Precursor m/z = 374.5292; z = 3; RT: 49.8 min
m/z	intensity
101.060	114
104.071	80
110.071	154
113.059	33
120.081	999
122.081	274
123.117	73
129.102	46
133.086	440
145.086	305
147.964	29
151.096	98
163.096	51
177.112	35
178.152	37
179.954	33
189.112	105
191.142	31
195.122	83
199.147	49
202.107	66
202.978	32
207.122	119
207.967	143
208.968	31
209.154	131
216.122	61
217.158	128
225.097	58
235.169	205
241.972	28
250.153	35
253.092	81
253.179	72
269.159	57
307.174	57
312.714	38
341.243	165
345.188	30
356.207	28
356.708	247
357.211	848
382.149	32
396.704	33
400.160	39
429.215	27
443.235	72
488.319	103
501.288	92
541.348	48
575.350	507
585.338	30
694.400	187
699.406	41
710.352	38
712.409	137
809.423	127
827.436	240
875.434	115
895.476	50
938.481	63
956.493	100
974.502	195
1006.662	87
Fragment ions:
- y4, 488.319
- y5, 575.350
- y6, 712.409
- y6²⁺, 356.708
- y7, 827.436
- y8, 974.502
- y6-H2O, 694.400
- y7-H2O, 809.423
- y8-H2O, 956.493
- STR internal, 345.188
- FDH internal, 400.160
- imm. H, 110.071
- imm. F, 120.081
Candidates:
1) FFDHSTRIV - 0.99
Formula: C52H76N14O14; Explained intensity: 38%; Protein's organism: Homo sapiens; Observed mass: 1120.566 Da; Order not fixed by the main ion series: T6-V9

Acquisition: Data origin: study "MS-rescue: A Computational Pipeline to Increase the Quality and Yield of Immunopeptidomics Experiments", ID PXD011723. Source organism: Homo sapiens. Immunopeptidomics of the Jurkat T-cell leukemia line, in which HLA class I peptides were isolated after cell lysis with different detergents at concentrations above or below their critical micelle concentration. The data serve to test a computational pipeline that refines peptide-spectrum assignment using the HLA allele binding specificities of the cell line. Sample conditions: strain: Jurkat; material: cells; health: T-cell acute lymphoblastic leukemia; treatment: lysis with Triton X-100; dose: 0.113% (w/v); detergent concentration: high relative to critical micelle concentration; extract: HLA class I immunoprecipitation (W6/32); fraction: pooled even fractions. Measurement was carried out with no protease digestion. Which instrument? Orbitrap Fusion Lumos.